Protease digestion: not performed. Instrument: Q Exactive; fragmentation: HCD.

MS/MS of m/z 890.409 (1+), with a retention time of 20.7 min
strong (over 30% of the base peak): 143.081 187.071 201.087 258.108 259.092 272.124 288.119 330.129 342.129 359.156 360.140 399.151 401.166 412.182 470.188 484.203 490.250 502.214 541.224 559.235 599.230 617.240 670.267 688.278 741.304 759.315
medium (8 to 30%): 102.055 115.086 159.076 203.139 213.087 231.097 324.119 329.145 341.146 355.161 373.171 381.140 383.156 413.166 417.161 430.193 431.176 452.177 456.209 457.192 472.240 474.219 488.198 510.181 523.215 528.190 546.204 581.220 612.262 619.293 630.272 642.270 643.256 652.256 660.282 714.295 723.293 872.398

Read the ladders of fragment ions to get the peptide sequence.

At charge 1+, a precursor m/z of 890.409 gives a neutral mass of 889.402 Da.

Reading the y ions from the C-terminus, with water plus a proton (19.018) as the start:
y2 203.139: +184.121 = a gap, perhaps A + L/I
y ion 490.250: +287.111 = a gap, perhaps T + W
y ion 619.293: +129.043 = E
Beyond the last y ion, up to the whole peptide (MH+): 271.12 = a gap, perhaps D + R

The b series is read from the N-terminus and starts from a proton (1.007):
b2 143.081: +142.074 = tentatively A + A
b3 272.124: +129.043 = E
b4 401.166: +129.042 = E
b5 502.214: +101.048 = T
b6 559.235: +57.021 = G
b7 688.278: +129.043 = E
b8 759.315: +71.037 = A
Mass difference, last b ion to MH+ minus H2O: 113.08 = L/I

Together the steps give [gap 142.074]EETGEAL, with each open stretch written as its mass. L stands for leucine or isoleucine, which have the same mass.

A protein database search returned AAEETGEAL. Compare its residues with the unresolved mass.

142.074 Da is AA, whose residues add up to 142.074.
Its calculated mass is 889.403 Da, and the precursor gives 889.402.

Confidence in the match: 0.99
Peak annotations: 102.055 imm E; 115.086 a_2; 143.081 b_2; 159.076 internal-TG; 187.071 internal-GE; 201.087 internal-AE; 203.139 y_2; 213.087 internal-ET-H2O; 231.097 internal-ET; 258.108 internal-GEA; 259.092 internal-EE; 272.124 b_3; 288.119 internal-ETG; 330.129 internal-AEE; 342.129 internal-EET-H2O; 359.156 internal-TGEA; 360.140 internal-EET; 373.171 a_4; 383.156 b_4-H2O; 401.166 b_4; 417.161 internal-EETG; 431.176 internal-AEET; 472.240 y_5-H2O; 474.219 a_5; 484.203 b_5-H2O; 490.250 y_5; 502.214 b_5; 541.224 b_6-H2O; 559.235 b_6; 619.293 y_6; 660.282 a_7; 670.267 b_7-H2O; 688.278 b_7; 741.304 b_8-H2O; 759.315 b_8; 872.398 p-H2O